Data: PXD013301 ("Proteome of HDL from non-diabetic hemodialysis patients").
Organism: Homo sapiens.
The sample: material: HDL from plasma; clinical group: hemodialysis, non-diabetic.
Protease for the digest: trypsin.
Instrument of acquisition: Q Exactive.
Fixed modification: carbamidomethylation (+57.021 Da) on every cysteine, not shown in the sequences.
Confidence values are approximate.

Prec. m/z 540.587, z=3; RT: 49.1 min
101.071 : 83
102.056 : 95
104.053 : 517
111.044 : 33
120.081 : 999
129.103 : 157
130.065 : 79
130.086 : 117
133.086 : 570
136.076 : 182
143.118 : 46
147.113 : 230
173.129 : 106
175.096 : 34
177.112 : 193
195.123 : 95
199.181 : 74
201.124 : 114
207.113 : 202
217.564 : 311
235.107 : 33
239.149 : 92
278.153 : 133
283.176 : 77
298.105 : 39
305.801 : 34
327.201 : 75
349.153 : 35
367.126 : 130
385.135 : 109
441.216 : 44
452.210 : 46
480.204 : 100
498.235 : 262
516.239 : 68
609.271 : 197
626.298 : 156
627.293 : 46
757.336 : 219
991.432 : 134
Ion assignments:
* 101.071 = Imm-Q
* 102.056 = a1
* 104.053 = Imm-M
* 120.081 = Imm-F
* 129.103 = y1-H2O
* 130.086 = y1-NH3
* 136.076 = Imm-Y
* 147.113 = y1
* 173.129 = internal SL-CO
* 201.124 = internal SL
* 207.113 = internal SF-CO
* 235.107 = internal SF
* 278.153 = y2
* 298.105 = b3-H2O
* 349.153 = internal QGY
* 385.135 = b4-H2O
* 441.216 = y3
* 498.235 = y4
* 516.239 = b5
* 609.271 = y5-NH3
* 626.298 = y5
* 757.336 = y6
* 991.432 = y8
Putative IDs: {"EDASLLSFMQGYMK": "secure"}
Modified residues: none
Elemental formula: C71H110N16O23S2
Theoretical neutral mass: 1618.7371 Da
Matched intensity: 68%
Backbone bonds with an ion: 8 of 13
Source protein: Apolipoprotein C-III (APOC3, P02656)
Measured neutral mass: 1618.739 Da
Order not fixed by the main ion series: E1-L5, S7-F8